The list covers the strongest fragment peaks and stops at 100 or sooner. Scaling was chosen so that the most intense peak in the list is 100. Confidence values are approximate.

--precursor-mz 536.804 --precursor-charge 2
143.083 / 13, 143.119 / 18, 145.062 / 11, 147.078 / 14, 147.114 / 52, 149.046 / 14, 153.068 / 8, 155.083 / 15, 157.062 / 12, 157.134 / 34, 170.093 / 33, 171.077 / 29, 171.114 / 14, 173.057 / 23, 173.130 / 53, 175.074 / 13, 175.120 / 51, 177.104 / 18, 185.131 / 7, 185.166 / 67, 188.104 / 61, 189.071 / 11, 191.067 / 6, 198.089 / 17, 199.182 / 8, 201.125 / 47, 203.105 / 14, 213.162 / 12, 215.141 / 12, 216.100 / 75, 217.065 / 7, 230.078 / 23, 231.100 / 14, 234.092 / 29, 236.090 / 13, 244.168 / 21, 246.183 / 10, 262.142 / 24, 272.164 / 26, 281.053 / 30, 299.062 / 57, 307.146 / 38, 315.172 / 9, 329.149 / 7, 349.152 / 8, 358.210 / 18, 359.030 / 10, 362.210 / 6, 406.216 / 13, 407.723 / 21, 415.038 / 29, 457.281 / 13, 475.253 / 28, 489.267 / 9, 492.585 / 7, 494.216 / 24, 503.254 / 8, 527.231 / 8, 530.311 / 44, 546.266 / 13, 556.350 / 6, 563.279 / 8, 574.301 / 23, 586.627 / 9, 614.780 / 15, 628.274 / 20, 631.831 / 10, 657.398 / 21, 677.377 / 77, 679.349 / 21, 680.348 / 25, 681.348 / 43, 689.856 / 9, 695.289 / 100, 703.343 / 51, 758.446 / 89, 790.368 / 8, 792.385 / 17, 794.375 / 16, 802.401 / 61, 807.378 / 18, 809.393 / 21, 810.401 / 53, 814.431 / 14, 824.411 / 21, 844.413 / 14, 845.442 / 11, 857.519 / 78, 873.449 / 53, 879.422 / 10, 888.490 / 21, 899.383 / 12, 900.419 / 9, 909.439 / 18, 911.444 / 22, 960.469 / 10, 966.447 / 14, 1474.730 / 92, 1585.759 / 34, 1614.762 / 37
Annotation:
145.062	b1
147.114	y1
188.104	a2
198.089	b2-H2O
216.100	b2
244.168	y2
315.172	b3
358.210	y3
457.281	y4
556.350	y5
657.398	y6
758.446	y7
857.519	y8
Leading candidate: (+57.02)-SAVTTVVNPK - probable, 85%; or other - outside chance, 15%
Elemental formula: C46H81N13O16
Monoisotopic mass: 1071.5924 Da
Intensity explained: 19%
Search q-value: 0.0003
Protein match: Integrin beta-1 (ITGB1, P05556)
Residues: 785-794
Order taken from the database: none

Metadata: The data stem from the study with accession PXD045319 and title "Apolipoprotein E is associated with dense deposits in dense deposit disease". The sample was taken from Homo sapiens. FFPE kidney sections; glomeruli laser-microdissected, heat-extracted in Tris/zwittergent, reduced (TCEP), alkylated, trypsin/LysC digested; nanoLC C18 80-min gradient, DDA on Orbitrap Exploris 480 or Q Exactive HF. Conditions of this sample: material: laser-microdissected glomeruli (FFPE kidney biopsy); clinical group: C3 glomerulonephritis. Peptides were generated by digestion with trypsin.